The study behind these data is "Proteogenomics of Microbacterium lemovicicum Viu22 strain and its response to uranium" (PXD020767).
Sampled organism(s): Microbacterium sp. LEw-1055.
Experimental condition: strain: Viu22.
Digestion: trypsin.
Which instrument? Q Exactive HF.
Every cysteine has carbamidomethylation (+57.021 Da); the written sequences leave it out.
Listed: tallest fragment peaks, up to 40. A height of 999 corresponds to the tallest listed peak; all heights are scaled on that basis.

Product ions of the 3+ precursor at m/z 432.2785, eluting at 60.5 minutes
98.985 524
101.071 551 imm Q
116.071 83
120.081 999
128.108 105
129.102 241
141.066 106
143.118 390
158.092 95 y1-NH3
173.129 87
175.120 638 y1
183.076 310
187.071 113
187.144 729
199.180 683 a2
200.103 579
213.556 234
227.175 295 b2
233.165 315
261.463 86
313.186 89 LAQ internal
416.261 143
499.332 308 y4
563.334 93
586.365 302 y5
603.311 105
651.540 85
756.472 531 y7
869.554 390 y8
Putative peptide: ILAQLGISPVKR (prob. 99%)
Modifications: none
Elemental formula: C59H107N17O15
Share of listed intensity explained: 42%
Bond coverage: 6 of 11
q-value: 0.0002
Precursor neutral mass: 1293.814 Da
Order not shown by the fragments: A3-Q4, G6-I7, P9-K11